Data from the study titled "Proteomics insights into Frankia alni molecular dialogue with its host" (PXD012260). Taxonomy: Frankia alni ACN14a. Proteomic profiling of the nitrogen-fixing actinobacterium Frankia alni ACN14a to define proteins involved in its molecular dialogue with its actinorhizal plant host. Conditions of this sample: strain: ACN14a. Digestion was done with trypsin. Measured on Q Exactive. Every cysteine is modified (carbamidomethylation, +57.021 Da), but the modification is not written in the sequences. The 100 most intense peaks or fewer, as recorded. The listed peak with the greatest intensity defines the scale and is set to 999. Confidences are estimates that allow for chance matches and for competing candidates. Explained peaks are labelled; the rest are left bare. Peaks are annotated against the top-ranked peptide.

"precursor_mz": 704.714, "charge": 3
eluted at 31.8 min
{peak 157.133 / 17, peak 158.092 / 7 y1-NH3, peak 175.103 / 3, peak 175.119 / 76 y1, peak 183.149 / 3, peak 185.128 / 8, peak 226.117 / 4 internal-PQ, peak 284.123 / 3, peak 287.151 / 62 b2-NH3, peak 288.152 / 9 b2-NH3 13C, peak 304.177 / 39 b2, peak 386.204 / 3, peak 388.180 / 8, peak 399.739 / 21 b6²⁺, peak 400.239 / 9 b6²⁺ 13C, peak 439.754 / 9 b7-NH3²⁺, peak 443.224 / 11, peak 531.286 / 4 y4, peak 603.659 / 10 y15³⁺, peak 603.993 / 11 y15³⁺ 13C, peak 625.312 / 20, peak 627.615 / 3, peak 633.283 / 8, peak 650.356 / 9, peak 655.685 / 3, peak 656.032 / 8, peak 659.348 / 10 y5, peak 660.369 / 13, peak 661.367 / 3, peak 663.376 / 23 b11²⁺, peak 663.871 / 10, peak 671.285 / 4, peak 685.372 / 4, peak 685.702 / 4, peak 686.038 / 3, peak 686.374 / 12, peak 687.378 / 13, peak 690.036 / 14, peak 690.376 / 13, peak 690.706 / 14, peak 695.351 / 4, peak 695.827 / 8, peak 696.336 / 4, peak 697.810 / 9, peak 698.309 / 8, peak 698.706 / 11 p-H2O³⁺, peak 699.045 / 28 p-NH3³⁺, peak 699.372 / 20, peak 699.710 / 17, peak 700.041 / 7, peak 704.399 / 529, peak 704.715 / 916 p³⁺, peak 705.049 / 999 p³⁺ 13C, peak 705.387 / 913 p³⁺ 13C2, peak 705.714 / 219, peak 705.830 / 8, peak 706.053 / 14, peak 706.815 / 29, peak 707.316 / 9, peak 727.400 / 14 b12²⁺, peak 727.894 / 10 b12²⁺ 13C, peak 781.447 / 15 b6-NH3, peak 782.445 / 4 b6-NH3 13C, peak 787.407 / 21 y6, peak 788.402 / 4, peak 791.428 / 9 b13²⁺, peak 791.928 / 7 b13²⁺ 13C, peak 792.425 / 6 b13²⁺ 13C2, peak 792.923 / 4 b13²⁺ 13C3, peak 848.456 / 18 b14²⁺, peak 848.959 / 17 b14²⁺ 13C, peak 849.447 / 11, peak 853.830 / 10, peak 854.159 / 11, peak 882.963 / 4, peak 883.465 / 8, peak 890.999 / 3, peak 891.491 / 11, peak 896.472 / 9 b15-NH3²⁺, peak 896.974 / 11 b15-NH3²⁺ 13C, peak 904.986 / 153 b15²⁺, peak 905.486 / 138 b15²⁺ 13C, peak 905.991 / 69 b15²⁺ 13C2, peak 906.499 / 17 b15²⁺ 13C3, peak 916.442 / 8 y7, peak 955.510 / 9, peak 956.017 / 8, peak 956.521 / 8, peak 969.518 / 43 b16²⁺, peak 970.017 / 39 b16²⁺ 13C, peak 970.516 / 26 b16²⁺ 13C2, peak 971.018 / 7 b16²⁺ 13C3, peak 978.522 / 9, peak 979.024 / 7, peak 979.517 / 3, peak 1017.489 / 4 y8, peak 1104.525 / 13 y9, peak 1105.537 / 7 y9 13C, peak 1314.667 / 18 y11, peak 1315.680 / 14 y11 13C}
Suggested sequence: FRPQLRPLSTEQQNLER
Probability correct: 0.99
Lower-ranked matches: none
Elemental formula: C91H150N30O28 | Monoisotopic mass: 2111.1236 Da | Share of listed intensity explained: 76% | Bond coverage: 11 of 16 | Protein: UPF0182 protein FRAAL6027 (FRAAL6027, Q0RD23) | Position in protein: 84-100 | Neutral mass: 2111.120 Da | Order not fixed by the main ion series: F1-R2, P3-R6, P7-L8